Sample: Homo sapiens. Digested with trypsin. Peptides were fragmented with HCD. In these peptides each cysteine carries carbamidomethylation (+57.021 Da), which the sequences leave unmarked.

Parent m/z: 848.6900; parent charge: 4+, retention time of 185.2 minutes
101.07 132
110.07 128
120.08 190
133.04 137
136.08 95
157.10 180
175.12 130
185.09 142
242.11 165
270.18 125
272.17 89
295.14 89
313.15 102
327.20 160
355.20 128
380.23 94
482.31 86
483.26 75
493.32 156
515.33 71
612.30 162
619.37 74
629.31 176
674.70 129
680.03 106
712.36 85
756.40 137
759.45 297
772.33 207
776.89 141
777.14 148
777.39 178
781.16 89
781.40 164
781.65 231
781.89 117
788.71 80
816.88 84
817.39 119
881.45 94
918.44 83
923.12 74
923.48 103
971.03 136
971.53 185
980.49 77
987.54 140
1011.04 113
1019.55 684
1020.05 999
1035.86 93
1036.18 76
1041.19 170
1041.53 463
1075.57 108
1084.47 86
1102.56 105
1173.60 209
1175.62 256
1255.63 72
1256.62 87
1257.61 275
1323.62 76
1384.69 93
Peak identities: 101.07 [imm. Q], 110.07 [imm. H], 120.08 [imm. F], 133.04 [imm. C(cam)], 157.10 [b(2)], 175.12 [y(1)], 242.11 [int PSG], 270.18 [b(3)], 295.14 [int PSQ-H2O], 313.15 [int PSQ], 355.20 [int GIPS], 380.23 [y(6)^2], 483.26 [int PSGLGA], 515.33 [y(4)], 680.03 [y(18)^3], 759.45 [y(6)], 923.12 [y(25)^3], 971.03 [y(17)^2], 971.53 [y(17)^2 M+1], 987.54 [y(8)], 1011.04 [y(18)-NH3^2], 1019.55 [y(18)^2], 1020.05 [y(18)^2 M+1], 1041.19 [y(29)^3], 1041.53 [y(29)^3 M+1], 1102.56 [y(9)], 1173.60 [y(10)], 1175.62 [y(21)^2], 1255.63 [y(22)^2]
ID: VGIPSGLGAECPSQPPLHGIHIADNNPFNLLR via the M+1 peak, 90%
Modified residues: only the fixed ones | Formula: C150H236N44O44S | Monoisotopic mass: 3389.7303 Da | Matched intensity: 57% | Cleavages seen: 13 of 31 | Source protein: BCL11 transcription factor A (BCL11A, Q9H165) | Residues: 211-242 | Protein's organism: Homo sapiens | Order not shown by the fragments: V1-G2, P4-L7, G8-E10, P12-Q14, P16-I22, P27-F28, N29-L31